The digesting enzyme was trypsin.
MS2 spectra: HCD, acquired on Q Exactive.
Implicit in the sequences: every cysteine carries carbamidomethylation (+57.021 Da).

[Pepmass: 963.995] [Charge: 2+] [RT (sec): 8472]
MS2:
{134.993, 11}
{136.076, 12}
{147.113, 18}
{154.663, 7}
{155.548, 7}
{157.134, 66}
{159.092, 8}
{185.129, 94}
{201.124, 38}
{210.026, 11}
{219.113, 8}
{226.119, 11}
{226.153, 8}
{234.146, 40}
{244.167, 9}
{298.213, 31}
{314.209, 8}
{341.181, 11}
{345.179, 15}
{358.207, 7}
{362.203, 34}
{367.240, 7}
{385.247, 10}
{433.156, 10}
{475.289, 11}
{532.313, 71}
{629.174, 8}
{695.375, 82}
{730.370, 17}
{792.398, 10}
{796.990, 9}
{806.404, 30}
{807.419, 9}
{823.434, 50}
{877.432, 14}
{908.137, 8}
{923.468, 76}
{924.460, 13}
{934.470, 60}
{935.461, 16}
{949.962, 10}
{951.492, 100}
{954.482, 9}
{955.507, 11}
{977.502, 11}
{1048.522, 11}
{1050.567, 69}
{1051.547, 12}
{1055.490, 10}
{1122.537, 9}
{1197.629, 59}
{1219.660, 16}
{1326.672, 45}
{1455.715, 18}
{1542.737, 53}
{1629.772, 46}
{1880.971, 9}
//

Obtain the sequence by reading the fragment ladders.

Precursor neutral mass is 1925.975 Da (m/z 963.995, charge state 2+).

y series, reading in from the C-terminus, initial value water plus a proton (19.018):
y1 147.113: +128.095 = K
y2 234.146: +87.033 = S
y3 362.203: +128.057 = Q
y4 475.289: +113.086 = L/I
y5 532.313: +57.024 = G
y6 695.375: +163.062 = Y
y7 823.434: +128.059 = Q
y8 951.492: +128.058 = Q
y9 1050.567: +99.075 = V
y10 1197.629: +147.062 = F
y11 1326.672: +129.043 = E
y12 1455.715: +129.043 = E
y13 1542.737: +87.022 = S
y14 1629.772: +87.035 = S
Spacing between the final y ion and MH+: 297.21 = residues not identified by this step

Reading the b ions from the N-terminus, with a proton (1.007) as the start:
b2 185.129: +184.122 = tentatively A + L/I, order unknown
b3 298.213: +113.084 = L/I
b4 385.247: +87.034 = S
b ion 730.370: +345.123 = residues not identified by this step
b ion 877.432: +147.062 = F

Result: <gap 184.122>LSSEEFVQQYGLQSK, incomplete where a mass is shown. Each L may be isoleucine.

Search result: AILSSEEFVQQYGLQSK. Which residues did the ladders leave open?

AI accounts for the 184.122 gap (calc. 184.121).
Peptide mass: 1925.973 Da (calculated).

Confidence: 0.99
Ions assigned: 136.076 -> imm Y | 147.113 -> y1 | 157.134 -> a2 | 185.129 -> b2 | 201.124 -> int(LS) | 234.146 -> y2 | 298.213 -> b3 | 314.209 -> int(ILS) | 345.179 -> y3-NH3 | 362.203 -> y3 | 385.247 -> b4 | 433.156 -> int(SSEE) | 475.289 -> y4 | 532.313 -> y5 | 695.375 -> y6 | 730.370 -> b7 | 806.404 -> y7-NH3 | 823.434 -> y7 | 877.432 -> b8 | 934.470 -> y8-NH3 | 951.492 -> y8 | 1050.567 -> y9 | 1197.629 -> y10 | 1326.672 -> y11 | 1455.715 -> y12 | 1542.737 -> y13 | 1629.772 -> y14